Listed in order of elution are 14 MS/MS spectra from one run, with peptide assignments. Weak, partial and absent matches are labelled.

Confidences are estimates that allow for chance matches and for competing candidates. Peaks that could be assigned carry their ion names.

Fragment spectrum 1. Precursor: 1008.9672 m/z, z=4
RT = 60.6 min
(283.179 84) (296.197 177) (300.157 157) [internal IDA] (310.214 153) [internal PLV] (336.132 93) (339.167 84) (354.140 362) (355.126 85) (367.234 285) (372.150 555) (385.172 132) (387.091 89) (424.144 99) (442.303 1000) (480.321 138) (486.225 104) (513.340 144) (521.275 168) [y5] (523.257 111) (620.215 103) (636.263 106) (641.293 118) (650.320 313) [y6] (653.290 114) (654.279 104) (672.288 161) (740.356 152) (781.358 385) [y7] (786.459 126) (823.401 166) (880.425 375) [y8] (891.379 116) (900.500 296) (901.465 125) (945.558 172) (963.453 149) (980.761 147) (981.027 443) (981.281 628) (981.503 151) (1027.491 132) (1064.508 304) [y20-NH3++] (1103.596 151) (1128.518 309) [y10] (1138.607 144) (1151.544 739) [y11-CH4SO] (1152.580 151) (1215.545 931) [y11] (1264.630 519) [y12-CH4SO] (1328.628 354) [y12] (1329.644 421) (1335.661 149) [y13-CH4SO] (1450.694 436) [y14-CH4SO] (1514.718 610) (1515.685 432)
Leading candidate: ILGYSEEPLVS(+79.97)GDYNGNKNSSTIDALSTM(+15.99)VMEGSMVK
Match confidence: 0.15
Competing matches: ILGY(+79.97)SEEPLVSGDYNGNKNSSTIDALSTM(+15.99)VMEGSMVK - 0.10; ILGYSEEPLVSGDY(+79.97)NGNKNSSTIDALSTM(+15.99)VMEGSMVK - 0.10; ILGYS(+79.97)EEPLVSGDYNGNKNSSTIDALSTM(+15.99)VMEGSMVK - 0.10; none of these - 0.55

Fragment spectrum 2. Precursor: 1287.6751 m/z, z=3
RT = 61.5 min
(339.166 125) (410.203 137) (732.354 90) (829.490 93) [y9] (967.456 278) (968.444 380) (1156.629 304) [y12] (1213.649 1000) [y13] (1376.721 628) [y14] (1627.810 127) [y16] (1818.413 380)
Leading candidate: IIPTDVIAFRKMYGHTEFINHYGPTEATIGAIAGR selected as M+1
Match confidence: 0.30
Competing matches: IIPTDVLAFRKMYGHTEFINHYGPTEATIGAIAGR selected as M+1 - 0.30; none of these - 0.40

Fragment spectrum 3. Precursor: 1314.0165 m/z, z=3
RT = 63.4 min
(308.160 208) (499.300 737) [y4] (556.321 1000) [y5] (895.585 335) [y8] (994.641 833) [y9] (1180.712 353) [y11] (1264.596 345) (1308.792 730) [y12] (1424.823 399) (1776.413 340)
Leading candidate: SAQEQGKDYTIWAVSGDSVQNHIDKADVLLLGPQVR selected as M+2
Match confidence: 0.55
Competing matches: none of these - 0.45

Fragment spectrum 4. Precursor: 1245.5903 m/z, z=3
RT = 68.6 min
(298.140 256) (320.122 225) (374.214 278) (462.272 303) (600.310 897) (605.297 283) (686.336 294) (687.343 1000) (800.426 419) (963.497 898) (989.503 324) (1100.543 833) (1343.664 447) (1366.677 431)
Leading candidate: no confident match

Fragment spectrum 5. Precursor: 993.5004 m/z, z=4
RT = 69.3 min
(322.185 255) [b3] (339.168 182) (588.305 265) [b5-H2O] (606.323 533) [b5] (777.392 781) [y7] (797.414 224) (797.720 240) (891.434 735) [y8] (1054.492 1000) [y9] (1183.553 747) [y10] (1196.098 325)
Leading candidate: HIAFHPKEKYAYVMTELSNEVIALEYNPTAGEFR selected as M+3
Match confidence: 0.55
Competing matches: HIAFHPKEKYAYVMTELSN(+0.98)EVIALEYNPTAGEFR selected as M+2 - 0.05; none of these - 0.40

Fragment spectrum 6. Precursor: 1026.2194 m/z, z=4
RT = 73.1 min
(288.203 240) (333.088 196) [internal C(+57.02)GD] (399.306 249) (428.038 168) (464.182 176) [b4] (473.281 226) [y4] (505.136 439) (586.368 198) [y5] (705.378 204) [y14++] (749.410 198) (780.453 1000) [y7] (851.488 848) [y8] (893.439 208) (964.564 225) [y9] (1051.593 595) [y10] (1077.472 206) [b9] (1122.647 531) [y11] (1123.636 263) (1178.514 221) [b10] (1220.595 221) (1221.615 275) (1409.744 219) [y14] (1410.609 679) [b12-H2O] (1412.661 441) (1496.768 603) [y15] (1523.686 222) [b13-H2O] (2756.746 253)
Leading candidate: DSFNVVDHYTYSIC(+57.02)GDGDLM(+15.99)EGISSEAASLAGHLQLGR selected as M+1
Match confidence: 0.90
Competing matches: -
Cleavages seen: 12 of 37
Protein: Transketolase (tkt, P45694)
Residues: 141-178
Order not shown by the fragments: D1-N4, V5-Y9, Y11-I23, S25-A27, G32-H33, Q35-R38

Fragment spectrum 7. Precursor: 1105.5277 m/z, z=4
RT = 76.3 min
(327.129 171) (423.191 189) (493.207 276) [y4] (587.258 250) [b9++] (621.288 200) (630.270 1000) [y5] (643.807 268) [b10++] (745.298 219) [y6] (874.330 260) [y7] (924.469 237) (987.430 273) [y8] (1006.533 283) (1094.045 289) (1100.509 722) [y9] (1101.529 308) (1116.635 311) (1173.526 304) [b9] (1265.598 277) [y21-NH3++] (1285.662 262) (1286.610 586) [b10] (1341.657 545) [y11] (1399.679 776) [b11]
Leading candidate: NEMNEWVRNIIQESQTDAYIHKDYVLQLLEDHC(+57.02)ADK selected as M+1
Match confidence: 0.85
Competing matches: none of these - 0.15
Cleavages seen: 10 of 35
Protein: Asparagine synthetase [glutamine-hydrolyzing] 1 (asnB, P54420)
Residues: 557-592
Order not shown by the fragments: N1-N9, Q12-V25, L26-Q27, C33-K36

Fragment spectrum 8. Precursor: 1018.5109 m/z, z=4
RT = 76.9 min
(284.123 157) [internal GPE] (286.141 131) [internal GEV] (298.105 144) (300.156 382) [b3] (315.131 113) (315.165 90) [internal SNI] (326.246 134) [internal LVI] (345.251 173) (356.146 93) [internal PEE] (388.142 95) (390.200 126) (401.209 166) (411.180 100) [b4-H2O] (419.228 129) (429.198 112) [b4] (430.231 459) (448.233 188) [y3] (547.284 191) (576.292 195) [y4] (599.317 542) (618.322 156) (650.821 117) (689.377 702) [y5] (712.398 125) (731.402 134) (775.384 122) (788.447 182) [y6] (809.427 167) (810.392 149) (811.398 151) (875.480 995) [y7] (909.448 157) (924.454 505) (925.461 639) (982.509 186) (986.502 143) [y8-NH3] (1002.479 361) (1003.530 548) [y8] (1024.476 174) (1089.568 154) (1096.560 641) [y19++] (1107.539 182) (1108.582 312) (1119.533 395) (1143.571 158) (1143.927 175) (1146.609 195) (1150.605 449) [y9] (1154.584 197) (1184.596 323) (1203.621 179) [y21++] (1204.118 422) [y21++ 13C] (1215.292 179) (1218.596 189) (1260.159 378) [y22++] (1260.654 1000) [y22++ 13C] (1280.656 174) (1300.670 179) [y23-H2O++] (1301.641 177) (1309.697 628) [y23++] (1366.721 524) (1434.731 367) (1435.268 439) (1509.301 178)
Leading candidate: LEGEVDGPEEFHLVIVDNGRSNILGTEFQSVLQC(+57.02)IR selected as M+1
Match confidence: 0.25
Competing matches: LEGEVDGPEEFHLVIVDN(+0.98)GRSNILGTEFQSVLQC(+57.02)IR - 0.15; LEGEVDGPEEFHLVIVDNGRSN(+0.98)ILGTEFQSVLQC(+57.02)IR - 0.05; none of these - 0.55

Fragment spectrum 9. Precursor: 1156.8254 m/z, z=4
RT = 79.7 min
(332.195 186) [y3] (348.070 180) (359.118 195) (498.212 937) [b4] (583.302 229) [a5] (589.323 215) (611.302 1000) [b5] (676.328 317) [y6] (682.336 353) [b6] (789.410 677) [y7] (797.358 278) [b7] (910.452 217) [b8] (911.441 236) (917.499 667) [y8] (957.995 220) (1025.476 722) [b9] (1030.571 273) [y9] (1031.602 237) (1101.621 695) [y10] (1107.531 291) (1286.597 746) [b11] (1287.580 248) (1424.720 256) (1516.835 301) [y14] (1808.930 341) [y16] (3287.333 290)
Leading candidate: VC(+57.02)THIADLDFNKIQIYVGNYDFWYESSQLALKLSQEANK selected as M+3
Match confidence: 0.55
Competing matches: VC(+57.02)THIADLDFN(+0.98)KIQIYVGNYDFWYESSQLALKLSQEANK selected as M+2 - 0.20; VC(+57.02)THIADLDFNKIQIYVGN(+0.98)YDFWYESSQLALKLSQEANK selected as M+2 - 0.10; none of these - 0.15
Protein: Uncharacterized ABC transporter ATP-binding protein YkpA (ykpA, O31716)
Residues: 218-256

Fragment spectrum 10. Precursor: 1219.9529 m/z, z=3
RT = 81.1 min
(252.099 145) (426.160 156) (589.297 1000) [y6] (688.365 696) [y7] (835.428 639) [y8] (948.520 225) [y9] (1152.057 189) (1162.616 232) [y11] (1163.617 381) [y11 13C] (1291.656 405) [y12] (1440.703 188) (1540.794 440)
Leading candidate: VEEGQTVYIEKLAAEAGETVTFEDVLFVGGDNVK selected as M+1
Match confidence: 0.60
Competing matches: none of these - 0.40

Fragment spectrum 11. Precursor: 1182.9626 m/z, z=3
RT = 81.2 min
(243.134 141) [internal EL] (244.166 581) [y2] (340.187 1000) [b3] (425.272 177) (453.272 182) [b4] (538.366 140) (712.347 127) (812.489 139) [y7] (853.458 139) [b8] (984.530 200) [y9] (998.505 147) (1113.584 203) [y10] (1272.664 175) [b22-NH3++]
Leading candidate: LPELLSEAYLSKEMVVEVWSKEGDVIENLPK selected as M+2
Match confidence: 0.60
Competing matches: none of these - 0.40

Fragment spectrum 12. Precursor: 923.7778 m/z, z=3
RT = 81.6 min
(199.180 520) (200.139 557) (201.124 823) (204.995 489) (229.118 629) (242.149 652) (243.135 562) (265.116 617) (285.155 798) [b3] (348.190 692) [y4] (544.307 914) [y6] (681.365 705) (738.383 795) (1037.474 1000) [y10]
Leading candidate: GVQISAAN(+0.98)LQSFTDWIC(+57.02)ADFPVSGGK
Match confidence: 0.40
Competing matches: GVQISAANLQ(+0.98)SFTDWIC(+57.02)ADFPVSGGK - 0.10; GVQISAANLQSFTDWIC(+57.02)ADFPVSGGK selected as M+1 - 0.05; none of these - 0.45

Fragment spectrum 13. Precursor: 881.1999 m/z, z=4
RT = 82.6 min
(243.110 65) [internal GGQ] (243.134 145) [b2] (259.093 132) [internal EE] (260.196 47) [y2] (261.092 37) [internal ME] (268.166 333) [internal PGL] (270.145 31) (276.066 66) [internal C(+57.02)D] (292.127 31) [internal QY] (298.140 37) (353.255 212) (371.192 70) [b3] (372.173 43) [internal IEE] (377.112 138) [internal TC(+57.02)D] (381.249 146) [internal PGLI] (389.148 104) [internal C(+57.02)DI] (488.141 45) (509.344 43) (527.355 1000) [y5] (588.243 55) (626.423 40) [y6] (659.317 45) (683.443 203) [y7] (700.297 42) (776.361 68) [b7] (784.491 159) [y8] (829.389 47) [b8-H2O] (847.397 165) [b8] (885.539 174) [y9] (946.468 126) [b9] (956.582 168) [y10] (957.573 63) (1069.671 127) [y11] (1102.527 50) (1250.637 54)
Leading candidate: LEQYGGQAVSSIEELMETC(+57.02)DIVIATTGVPGLIK
Match confidence: 0.90
Competing matches: -
Cleavages seen: 13 of 32
Protein: NAD-dependent malic enzyme 1 (mleA, P54572)
Residues: 300-332
Order not shown by the fragments: L1-E2, Y4-Q7, S10-V22, P29-L31, I32-K33

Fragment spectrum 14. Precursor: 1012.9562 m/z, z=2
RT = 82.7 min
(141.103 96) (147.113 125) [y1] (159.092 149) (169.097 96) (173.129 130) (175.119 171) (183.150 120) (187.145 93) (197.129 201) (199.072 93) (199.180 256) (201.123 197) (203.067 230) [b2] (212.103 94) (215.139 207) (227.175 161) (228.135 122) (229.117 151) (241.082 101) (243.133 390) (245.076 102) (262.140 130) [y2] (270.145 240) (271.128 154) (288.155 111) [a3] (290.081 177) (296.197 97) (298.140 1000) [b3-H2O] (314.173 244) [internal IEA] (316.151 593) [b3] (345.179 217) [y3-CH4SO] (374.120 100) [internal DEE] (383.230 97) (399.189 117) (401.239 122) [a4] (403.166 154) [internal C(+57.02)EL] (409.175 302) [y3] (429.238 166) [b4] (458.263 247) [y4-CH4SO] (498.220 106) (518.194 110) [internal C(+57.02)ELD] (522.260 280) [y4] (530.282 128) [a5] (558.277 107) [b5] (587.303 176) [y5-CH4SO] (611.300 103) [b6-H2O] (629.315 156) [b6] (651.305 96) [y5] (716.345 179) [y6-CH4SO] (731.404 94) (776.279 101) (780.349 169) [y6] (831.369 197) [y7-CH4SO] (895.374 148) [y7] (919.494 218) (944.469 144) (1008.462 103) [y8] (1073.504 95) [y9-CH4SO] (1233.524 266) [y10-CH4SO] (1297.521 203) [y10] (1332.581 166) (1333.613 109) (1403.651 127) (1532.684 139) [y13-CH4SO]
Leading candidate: N(+0.98)SLIEAVC(+57.02)ELDEELM(+15.99)DK
Match confidence: 0.99
Competing matches: -
Cleavages seen: 14 of 16
Protein: Elongation factor G (fusA, P80868)
Residues: 212-228
Order not shown by the fragments: N1-S2, C8-E9

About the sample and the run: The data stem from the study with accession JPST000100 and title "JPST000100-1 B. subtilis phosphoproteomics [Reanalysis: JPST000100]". Source species: Bacillus subtilis. Conditions of this sample: extract: phosphopeptide enrichment. Proteins were subjected to digestion with trypsin. Instrument of acquisition: TripleTOF 5600.